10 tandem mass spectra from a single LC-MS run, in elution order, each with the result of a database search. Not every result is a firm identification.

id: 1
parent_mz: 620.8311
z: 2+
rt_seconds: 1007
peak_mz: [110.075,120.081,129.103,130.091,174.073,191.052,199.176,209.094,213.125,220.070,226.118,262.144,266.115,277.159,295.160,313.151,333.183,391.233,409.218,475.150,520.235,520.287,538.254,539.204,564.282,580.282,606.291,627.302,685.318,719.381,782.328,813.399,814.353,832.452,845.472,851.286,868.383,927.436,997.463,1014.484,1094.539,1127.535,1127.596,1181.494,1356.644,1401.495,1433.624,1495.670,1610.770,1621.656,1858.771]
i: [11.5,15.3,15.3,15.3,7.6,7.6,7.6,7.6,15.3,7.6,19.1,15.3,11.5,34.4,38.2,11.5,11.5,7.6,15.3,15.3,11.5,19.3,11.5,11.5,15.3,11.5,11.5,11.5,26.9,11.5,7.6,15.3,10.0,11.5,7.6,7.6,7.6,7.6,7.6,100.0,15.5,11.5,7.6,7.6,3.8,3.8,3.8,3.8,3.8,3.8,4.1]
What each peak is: {"1014.484": "y8+", "685.318": "y5+", "1094.539": "b9+", "129.103": "y1-H2O+", "120.081": "imm(F)", "262.144": "y2+", "564.282": "y9++", "813.399": "y6+", "520.235": "y4-H2O+", "538.254": "y4+", "832.452": "b7+", "199.176": "a2+", "927.436": "y7+", "997.463": "y8-NH3+"}
Best match: ILSNKFEFDK
ID confidence: confident, 99%
Monoisotopic mass: 1239.6499 Da
Error: -1.8 ppm

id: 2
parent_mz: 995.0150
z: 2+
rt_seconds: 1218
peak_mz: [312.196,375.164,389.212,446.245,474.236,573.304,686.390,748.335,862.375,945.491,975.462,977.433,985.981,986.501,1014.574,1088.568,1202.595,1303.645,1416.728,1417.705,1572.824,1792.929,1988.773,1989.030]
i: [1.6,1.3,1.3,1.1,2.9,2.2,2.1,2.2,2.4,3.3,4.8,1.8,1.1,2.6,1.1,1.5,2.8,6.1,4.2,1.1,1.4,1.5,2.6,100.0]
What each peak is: {"1989.030": "precursor+", "1303.645": "y12+", "975.462": "y9+", "1416.728": "y13+", "945.491": "y18++", "474.236": "b5+", "1202.595": "y11+", "986.501": "precursor-NH3++", "862.375": "y8+", "748.335": "y7+", "573.304": "b6+", "686.390": "b7+", "1792.929": "y17+", "1088.568": "y10+", "1572.824": "y15+", "1014.574": "b10+"}
Best match: VPGYGVITNIINGGLEC[Carbamidomethyl]GR
ID confidence: confident, 99%
Monoisotopic mass: 1988.0149 Da
Error: +0.3 ppm

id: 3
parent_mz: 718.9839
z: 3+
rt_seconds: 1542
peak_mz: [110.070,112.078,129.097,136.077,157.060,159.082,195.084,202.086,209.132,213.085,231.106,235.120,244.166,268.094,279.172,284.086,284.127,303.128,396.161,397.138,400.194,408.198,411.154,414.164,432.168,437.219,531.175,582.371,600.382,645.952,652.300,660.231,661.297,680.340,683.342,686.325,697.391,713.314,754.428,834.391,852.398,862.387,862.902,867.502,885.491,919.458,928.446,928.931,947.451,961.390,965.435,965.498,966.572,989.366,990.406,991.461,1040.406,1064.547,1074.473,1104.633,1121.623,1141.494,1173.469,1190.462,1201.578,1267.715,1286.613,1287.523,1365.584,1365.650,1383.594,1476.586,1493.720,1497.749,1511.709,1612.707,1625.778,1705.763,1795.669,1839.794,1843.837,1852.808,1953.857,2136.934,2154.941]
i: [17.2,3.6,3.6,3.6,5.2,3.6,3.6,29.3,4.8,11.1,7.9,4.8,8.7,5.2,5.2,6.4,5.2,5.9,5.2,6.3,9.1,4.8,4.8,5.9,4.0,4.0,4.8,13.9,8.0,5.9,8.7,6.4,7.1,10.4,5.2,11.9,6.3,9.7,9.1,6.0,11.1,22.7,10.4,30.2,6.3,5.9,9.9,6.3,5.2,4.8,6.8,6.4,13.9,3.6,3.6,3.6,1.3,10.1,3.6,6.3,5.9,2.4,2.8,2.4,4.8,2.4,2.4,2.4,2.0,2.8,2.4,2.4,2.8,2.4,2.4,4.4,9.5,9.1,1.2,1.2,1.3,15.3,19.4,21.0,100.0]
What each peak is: {"2154.941": "precursor+", "867.502": "y8-H3PO4+", "202.086": "b2+", "862.387": "y14++", "1953.857": "y16+", "110.070": "imm(H)", "1852.808": "y15+", "582.371": "y5-H3PO4+", "966.572": "y9-H3PO4+", "686.325": "precursor-H3PO4+++", "852.398": "y7+", "680.340": "y5+", "1064.547": "y9+", "928.446": "y16-H3PO4++", "713.314": "precursor-NH3+++", "1625.778": "y14-H3PO4+", "1705.763": "y14-H2O+", "754.428": "y7-H3PO4+", "244.166": "y2+", "697.391": "y6-H3PO4+", "834.391": "y7-H2O+", "303.128": "b3+", "414.164": "b4-H2O+", "432.168": "b4+", "136.077": "imm(Y)", "1190.462": "b10+"}
Best match: SNTEEDDYHVIGDLRS[Phospho]PK
ID confidence: confident, 99%
Monoisotopic mass: 2153.9267 Da
Error: +1.5 ppm

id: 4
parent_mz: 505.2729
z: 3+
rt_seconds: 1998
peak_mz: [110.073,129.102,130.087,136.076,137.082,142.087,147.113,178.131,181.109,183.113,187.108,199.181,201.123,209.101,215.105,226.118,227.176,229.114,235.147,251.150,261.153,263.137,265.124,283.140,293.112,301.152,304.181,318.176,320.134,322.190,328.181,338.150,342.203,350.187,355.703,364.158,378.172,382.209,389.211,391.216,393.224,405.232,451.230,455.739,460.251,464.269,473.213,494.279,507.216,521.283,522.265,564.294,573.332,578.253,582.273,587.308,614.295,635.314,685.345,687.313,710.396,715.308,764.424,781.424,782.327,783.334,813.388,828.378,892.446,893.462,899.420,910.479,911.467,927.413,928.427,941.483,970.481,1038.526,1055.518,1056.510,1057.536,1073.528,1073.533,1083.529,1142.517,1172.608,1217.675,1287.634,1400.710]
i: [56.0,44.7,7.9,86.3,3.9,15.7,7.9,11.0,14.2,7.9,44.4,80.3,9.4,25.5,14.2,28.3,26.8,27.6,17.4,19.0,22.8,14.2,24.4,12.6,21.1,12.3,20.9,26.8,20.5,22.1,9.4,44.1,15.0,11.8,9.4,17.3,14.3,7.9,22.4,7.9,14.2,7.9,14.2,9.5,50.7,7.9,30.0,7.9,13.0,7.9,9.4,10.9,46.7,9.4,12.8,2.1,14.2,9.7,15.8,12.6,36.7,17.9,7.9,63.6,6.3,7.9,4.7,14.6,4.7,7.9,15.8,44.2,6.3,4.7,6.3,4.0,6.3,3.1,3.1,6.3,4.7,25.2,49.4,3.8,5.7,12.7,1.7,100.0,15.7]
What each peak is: {"1287.634": "y12+", "136.076": "imm(Y)", "199.181": "a2+", "781.424": "y8+", "110.073": "imm(H)", "460.251": "y5+", "1073.533": "y10+", "573.332": "y6+", "129.102": "y1-H2O+", "910.479": "y9+", "710.396": "y7+", "227.176": "b2+", "318.176": "y3+", "209.101": "internal-AH", "261.153": "y2+", "389.211": "y4+", "293.112": "internal-YE", "251.150": "internal-HL", "1400.710": "y13+", "342.203": "b3+", "181.109": "internal-AH-CO", "263.137": "internal-VY", "393.224": "internal-AHLA", "451.230": "internal-EAHL", "1172.608": "y11+", "301.152": "y3-NH3+", "635.314": "y12-H2O++", "455.739": "y9++", "355.703": "y7++", "130.087": "y1-NH3+", "147.113": "y1+", "391.216": "y8++", "893.462": "y9-NH3+", "1056.510": "y10-NH3+", "892.446": "y9-H2O+", "941.483": "b8+", "1055.518": "y10-H2O+"}
Best match: LLDVYEAHLAAGNK
ID confidence: confident, 99%
Monoisotopic mass: 1512.7936 Da
Error: +2.1 ppm

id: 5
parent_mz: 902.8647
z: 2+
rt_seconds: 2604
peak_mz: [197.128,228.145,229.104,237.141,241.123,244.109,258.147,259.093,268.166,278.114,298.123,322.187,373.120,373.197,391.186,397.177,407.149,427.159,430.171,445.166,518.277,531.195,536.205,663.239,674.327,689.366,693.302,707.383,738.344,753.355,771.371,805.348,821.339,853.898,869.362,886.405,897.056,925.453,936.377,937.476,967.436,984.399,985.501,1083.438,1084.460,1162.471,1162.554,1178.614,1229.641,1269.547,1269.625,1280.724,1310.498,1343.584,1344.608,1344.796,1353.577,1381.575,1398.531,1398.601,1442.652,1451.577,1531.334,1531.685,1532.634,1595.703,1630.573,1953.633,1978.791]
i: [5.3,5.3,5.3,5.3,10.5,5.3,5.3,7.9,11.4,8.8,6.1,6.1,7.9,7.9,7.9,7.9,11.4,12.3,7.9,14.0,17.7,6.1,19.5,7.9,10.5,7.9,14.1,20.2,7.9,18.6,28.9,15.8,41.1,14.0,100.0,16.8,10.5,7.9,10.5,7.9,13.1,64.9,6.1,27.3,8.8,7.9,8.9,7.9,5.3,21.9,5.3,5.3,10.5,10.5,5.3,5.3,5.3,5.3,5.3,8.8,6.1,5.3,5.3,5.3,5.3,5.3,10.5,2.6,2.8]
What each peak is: {"869.362": "y7+", "984.399": "y8+", "821.339": "b6+", "771.371": "y7-H3PO4+", "1083.438": "y9+", "1269.547": "y10+", "536.205": "b4+", "518.277": "y4+", "886.405": "y8-H3PO4+", "407.149": "b3+", "674.327": "y6-H3PO4+", "936.377": "b7+", "278.114": "b2+", "1398.601": "y11+", "259.093": "internal-EE", "1381.575": "y11-NH3+", "1532.634": "b13-H3PO4+"}
Best match: YNEEWVDPSS[Phospho]PM[Oxidation]VR
ID confidence: likely, 80%
Could also be: YNEEWVDPS[Phospho]SPM[Oxidation]VR [unlikely, 15%]
Positional isomers that this scan does not fully resolve.

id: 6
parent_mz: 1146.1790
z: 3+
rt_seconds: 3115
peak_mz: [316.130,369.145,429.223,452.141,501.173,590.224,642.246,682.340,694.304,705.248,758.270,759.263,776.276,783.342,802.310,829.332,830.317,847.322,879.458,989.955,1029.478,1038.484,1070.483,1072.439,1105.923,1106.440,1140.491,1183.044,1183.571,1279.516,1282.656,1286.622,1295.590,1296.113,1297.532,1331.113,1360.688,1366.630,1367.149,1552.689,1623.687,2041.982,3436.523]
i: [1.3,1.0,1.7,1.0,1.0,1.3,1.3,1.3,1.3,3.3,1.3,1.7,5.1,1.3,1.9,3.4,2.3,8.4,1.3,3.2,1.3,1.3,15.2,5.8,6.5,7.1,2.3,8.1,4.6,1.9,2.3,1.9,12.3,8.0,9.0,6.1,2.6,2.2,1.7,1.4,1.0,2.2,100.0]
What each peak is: {"1070.483": "y19++", "1295.590": "y24++", "1297.532": "b14+", "847.322": "b9+", "1183.044": "y22++", "1331.113": "y25++", "1072.439": "b11+", "776.276": "b8+", "705.248": "b7+", "989.955": "b21-H3PO4++", "1360.688": "y12+", "1140.491": "precursor-NH3+++", "1366.630": "y26++", "2041.982": "y19-H3PO4+", "1279.516": "b14-H2O+", "1286.622": "y24-H2O++", "429.223": "internal-PPPH", "759.263": "b8-NH3+", "1552.689": "b30++", "758.270": "b8-H2O+", "1038.484": "b22-H3PO4++", "501.173": "b5-H2O+"}
Best match: AM[Oxidation]DGQDAAAPQPGAPPPHPSS[Phospho]PLTQQAM[Oxidation]ELEGK
ID confidence: likely, 70%
Could also be: AM[Oxidation]DGQDAAAPQPGAPPPHPS[Phospho]SPLTQQAM[Oxidation]ELEGK [unlikely, 15%]
Positional isomers that this scan does not fully resolve.

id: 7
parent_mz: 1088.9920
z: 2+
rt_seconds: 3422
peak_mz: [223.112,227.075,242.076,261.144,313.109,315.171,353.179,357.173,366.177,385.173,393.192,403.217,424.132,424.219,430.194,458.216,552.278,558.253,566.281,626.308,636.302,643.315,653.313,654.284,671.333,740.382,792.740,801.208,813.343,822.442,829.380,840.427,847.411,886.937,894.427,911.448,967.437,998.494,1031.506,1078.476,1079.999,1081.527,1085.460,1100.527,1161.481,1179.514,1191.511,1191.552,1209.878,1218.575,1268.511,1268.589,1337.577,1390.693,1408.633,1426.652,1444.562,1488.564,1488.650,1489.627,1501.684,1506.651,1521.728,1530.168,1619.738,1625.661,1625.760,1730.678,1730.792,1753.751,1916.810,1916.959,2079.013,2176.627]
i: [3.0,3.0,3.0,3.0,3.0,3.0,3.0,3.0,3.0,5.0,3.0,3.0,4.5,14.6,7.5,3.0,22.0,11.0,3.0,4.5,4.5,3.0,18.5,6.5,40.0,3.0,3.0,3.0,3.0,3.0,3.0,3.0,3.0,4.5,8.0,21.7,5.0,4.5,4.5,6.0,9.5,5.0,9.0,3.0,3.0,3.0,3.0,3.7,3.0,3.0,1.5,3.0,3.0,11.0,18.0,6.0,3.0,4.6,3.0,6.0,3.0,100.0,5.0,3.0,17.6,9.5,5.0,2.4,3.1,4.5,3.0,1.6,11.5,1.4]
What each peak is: {"1506.651": "y12+", "671.333": "b7+", "552.278": "y4+", "911.448": "y7+", "653.313": "b7-H2O+", "1619.738": "y13+", "424.219": "y3+", "558.253": "b6+", "1079.999": "precursor-H2O++", "894.427": "y7-NH3+", "430.194": "b5+", "1078.476": "y8+", "1489.627": "y12-NH3+", "967.437": "y16++", "1081.527": "b11-H2O+", "998.494": "b10+", "1753.751": "b16+", "1730.792": "y14-NH3+", "1488.650": "y12-H2O+", "313.109": "b4-H2O+", "1161.481": "y9-H2O+", "1179.514": "y9+", "1916.810": "b17+"}
Best match: AGDSVQLPTETS[Phospho]PYVQYNK
ID confidence: possible, 60%
Could also be: AGDSVQLPTET[Phospho]SPYVQYNK [unlikely, 35%]
Positional isomers that this scan does not fully resolve.

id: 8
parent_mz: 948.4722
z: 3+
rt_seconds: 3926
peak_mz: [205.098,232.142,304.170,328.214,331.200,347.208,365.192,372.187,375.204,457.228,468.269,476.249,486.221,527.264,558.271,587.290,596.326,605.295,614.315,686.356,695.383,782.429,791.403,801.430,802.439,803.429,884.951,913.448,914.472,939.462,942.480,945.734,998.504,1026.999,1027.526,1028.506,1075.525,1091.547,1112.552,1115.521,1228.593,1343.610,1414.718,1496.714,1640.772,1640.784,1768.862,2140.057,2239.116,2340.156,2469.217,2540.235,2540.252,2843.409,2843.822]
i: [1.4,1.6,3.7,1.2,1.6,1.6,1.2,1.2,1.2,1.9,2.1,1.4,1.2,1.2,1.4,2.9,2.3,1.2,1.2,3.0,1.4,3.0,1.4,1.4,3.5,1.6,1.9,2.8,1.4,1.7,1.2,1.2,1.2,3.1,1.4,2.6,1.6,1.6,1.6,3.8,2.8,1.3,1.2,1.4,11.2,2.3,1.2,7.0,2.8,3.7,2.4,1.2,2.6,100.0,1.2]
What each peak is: {"2843.409": "precursor+", "1640.772": "y15+", "2140.057": "y20+", "1115.521": "y10+", "304.170": "b3+", "2340.156": "y22+", "1026.999": "y19++", "686.356": "b7-H2O+", "782.429": "y7+", "587.290": "b6-H2O+", "2239.116": "y21+", "1228.593": "y11+", "1028.506": "y9+", "2469.217": "y23+", "596.326": "y5+", "468.269": "y4+", "884.951": "y16++", "232.142": "y2+", "347.208": "a4+", "1075.525": "b11+", "695.383": "y6+", "205.098": "b2+", "558.271": "y10++", "791.403": "b8+", "375.204": "b4+", "942.480": "precursor-H2O+++", "365.192": "internal-VQH", "372.187": "internal-SGVQ", "605.295": "b6+", "998.504": "y18++", "1768.862": "y16+", "2540.235": "y24+"}
Best match: GFVAETVSGVQKPEADLSDMSVQHVGR
ID confidence: confident, 99%
Monoisotopic mass: 2842.3920 Da
Error: +1.0 ppm

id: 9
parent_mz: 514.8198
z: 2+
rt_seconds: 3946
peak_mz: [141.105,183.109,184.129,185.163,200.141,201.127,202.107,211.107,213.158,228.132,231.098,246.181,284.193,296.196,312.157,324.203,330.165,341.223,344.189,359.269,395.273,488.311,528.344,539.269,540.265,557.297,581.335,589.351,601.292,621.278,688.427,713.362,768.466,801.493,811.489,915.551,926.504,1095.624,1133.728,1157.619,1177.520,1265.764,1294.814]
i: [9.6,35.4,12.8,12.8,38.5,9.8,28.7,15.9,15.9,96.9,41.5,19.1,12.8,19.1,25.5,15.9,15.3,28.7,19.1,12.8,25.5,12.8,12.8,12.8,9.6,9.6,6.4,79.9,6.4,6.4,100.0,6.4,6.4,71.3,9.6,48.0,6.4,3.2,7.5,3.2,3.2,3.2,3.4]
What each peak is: {"688.427": "y6+", "228.132": "b2+", "589.351": "y5+", "801.493": "y7+", "915.551": "y8+", "231.098": "internal-TE", "200.141": "a2+", "341.223": "b3+", "312.157": "internal-VTE-H2O", "246.181": "y2+", "211.107": "b2-NH3+", "213.158": "internal-IV", "330.165": "internal-VTE", "185.163": "internal-IV-CO", "359.269": "y3+", "488.311": "y4+"}
Best match: INIVTEIVK
ID confidence: confident, 99%
Monoisotopic mass: 1027.6277 Da
Error: -2.6 ppm

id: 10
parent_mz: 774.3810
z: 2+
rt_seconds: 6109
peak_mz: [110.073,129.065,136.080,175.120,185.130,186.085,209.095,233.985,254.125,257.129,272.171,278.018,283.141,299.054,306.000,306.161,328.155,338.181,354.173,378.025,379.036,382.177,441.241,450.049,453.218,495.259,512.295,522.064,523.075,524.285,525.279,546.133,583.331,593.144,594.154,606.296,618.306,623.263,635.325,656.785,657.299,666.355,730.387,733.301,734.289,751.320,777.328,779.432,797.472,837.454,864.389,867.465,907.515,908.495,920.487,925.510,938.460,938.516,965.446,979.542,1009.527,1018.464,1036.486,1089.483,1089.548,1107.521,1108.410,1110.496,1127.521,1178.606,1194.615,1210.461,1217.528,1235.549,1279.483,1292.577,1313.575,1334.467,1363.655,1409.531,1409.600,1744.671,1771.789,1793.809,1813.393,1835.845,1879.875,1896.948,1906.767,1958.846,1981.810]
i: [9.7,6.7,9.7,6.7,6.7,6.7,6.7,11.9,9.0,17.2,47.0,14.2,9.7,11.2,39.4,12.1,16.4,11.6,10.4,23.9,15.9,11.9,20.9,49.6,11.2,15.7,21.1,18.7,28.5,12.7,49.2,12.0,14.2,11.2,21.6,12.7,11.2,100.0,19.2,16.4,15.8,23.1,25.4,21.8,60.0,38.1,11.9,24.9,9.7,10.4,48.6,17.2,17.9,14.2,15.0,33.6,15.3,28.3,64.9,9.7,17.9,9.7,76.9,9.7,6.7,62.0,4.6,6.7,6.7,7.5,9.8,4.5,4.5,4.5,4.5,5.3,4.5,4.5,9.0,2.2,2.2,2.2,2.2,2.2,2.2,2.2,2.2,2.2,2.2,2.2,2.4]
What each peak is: {"623.263": "y5+", "1036.486": "y9+", "965.446": "y8+", "1107.521": "y10+", "734.289": "y6-NH3+", "525.279": "y5-H3PO4+", "864.389": "y7+", "272.171": "y2+", "751.320": "y6+", "925.510": "b10+", "938.516": "y9-H3PO4+", "779.432": "b9-H2O+", "666.355": "b8-H2O+", "733.301": "y6-H2O+", "441.241": "b5+", "907.515": "b10-H2O+", "1009.527": "y10-H3PO4+", "867.465": "y8-H3PO4+", "495.259": "b6-NH3+", "583.331": "b7+", "908.495": "b10-NH3+", "1194.615": "y12-H3PO4+", "1018.464": "y9-H2O+", "1363.655": "y13+", "1178.606": "b13-H3PO4+", "129.065": "internal-AG", "175.120": "y1+", "185.130": "b2+", "1292.577": "y12+"}
Best match: LAAGQAATIQPSS[Phospho]PR
ID confidence: probable, 90%
Could also be: LAAGQAATIQPS[Phospho]SPR [unlikely, 5%]
Positional isomers that this scan does not fully resolve.
Monoisotopic mass: 1546.7505 Da
Error: -2.0 ppm

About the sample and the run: The study asks how after-ripening, which reduces grain dormancy, changes phosphosignaling in barley embryos during water imbibition. Freshly harvested and after-ripened half-grains were imbibed for 0, 1, 3 and 10 h, and the phosphoproteomes of the dissected embryos were compared. Sample details: organism: Hordeum vulgare; strain: Golden Promise; material: embryo; extract: phosphopeptide enrichment (HAMMOC, titania). Cleaved with trypsin. The spectra were recorded on TripleTOF 5600.